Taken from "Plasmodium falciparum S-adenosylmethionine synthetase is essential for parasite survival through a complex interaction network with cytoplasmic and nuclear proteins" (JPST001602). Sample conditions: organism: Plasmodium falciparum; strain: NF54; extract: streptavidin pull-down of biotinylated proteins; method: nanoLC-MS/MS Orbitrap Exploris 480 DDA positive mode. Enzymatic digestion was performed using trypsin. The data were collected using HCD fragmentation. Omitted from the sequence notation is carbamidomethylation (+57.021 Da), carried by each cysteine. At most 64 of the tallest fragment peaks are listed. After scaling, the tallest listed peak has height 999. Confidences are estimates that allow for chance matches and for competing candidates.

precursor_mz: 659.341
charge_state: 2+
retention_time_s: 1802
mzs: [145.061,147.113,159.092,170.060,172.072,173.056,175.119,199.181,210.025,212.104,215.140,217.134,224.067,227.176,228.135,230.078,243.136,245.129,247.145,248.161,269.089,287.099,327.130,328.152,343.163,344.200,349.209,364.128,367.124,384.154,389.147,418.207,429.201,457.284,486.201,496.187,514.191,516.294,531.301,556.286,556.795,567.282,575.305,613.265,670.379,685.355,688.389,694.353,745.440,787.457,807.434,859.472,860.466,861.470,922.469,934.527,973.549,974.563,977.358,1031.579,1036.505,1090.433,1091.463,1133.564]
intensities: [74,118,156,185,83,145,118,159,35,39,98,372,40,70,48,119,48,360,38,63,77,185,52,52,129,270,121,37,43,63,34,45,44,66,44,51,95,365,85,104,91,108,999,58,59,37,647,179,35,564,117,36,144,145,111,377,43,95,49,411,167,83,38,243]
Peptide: DGNPFVLPETTK, probability 99%
Molecular formula: C59H92N14O20; Bonds covered: 9 of 11; Measured neutral mass: 1316.667 Da; Stretches of unproven order: D1-G2, P8-E9
Peak annotations: 145.061 a2, 147.113 y1, 172.072 int(GN), 173.056 b2, 212.104 int(NP), 217.134 int(PF-CO), 245.129 int(PF), 247.145 int(FV), 248.161 y2, 269.089 b3-H2O, 287.099 b3, 328.152 int(PET), 344.200 int(PFV), 349.209 y3, 367.124 b4-NH3, 384.154 b4, 429.201 int(PETT), 457.284 int(PFVL), 514.191 b5-NH3, 516.294 y9 2+, 575.305 y5, 613.265 b6-NH3, 670.379 y6-H2O, 688.389 y6, 787.457 y7, 934.527 y8, 1031.579 y9
Another precursor seems to contribute: WPNDLYLQDR [z=2] - 175.119 y1, 418.207 y3, 694.353 y5, 807.434 y6, 922.469 y7, 1036.505 y8, 1133.564 y9